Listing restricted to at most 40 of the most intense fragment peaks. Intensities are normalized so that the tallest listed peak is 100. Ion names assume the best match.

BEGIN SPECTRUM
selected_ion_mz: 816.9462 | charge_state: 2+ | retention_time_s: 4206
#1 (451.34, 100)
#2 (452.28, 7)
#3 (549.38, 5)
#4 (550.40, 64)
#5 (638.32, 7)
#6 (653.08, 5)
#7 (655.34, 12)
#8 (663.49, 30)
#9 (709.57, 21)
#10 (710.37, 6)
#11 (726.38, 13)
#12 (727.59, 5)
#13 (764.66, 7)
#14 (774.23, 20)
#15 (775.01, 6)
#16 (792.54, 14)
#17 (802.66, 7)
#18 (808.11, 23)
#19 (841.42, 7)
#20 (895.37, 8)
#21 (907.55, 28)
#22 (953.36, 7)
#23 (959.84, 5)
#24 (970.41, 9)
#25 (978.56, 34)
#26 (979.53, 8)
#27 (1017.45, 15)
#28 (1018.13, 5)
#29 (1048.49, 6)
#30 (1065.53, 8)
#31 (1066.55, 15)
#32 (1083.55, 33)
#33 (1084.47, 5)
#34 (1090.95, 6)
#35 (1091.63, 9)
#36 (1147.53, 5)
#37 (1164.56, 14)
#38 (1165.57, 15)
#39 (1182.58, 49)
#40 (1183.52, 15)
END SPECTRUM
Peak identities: 451.34 y1 +K[TMTpro], 550.40 y2 +V, 663.49 y3 +L, 792.54 y4 +E, 907.55 y5 +D, 978.56 y6 +A, 1091.63 y7 +L, 655.34 b5, 726.38 b6 +A, 841.42 b7 +D, 970.41 b8 +E, 1083.55 b9 +L, 1182.58 b10 +V, 638.32 b5-NH3, 953.36 b8-NH3, 1065.53 b9-H2O, 1066.55 b9-NH3, 1164.56 b10-H2O, 1165.57 b10-NH3, 808.11 prec-H2O²⁺, 452.28 y1+i, 979.53 y6+i, 1084.47 b9+i, 1183.52 b10+i
Candidate: YYTNLADELVK[TMTpro]
Reliability: confident, 99%
Modifications: a TMTpro tag on K11; Error: +2.9 ppm; Matched intensity: 80%; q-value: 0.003

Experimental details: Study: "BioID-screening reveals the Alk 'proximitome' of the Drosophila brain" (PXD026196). Taxonomy: Drosophila melanogaster. Experimental condition: material: larval brain; extract: streptavidin pull-down of biotinylated proteins. Digestion of the proteins employed trypsin. Instrument = Orbitrap Fusion Lumos; fragmentation = CID. The fragment scans are low resolution (about ±0.5 m/z).